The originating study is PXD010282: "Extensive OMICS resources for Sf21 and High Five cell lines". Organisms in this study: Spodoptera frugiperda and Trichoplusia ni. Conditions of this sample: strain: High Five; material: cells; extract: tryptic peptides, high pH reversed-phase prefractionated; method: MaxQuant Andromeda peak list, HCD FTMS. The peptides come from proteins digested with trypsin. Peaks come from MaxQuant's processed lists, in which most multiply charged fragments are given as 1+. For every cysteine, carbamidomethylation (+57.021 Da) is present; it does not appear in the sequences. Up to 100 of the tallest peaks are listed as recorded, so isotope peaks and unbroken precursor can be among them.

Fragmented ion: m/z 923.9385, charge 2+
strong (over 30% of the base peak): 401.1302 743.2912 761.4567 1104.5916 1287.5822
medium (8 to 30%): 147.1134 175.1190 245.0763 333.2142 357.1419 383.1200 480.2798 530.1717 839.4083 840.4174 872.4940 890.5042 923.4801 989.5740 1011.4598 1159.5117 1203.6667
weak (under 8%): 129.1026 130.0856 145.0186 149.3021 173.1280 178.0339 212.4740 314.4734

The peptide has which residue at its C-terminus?
K, that is, lysine.

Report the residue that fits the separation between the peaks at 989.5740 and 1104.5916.
A gap of 115.0176 fits aspartate (D), residue mass 115.0269.

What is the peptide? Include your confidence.
[-17.0265]-QSSDENVDVEPALFSVK (prob. 99%)

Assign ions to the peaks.
y1 147.1134; y3 333.2142; y4 480.2798; y7 761.4567; y8 890.5042; y9 989.5740; y10 1104.5916; y11 1203.6667; b4 401.1302; b5 530.1717; b7 743.2912; y1-H2O 129.1026; y1-NH3 130.0856; y8-H2O 872.4940; b4-H2O 383.1200; internal DE 245.0763

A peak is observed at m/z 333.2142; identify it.
The peak at m/z 333.2142 belongs to y3, i.e. the last 3 residues (SVK), charge 1+.

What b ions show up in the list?
b4, b5 and b7.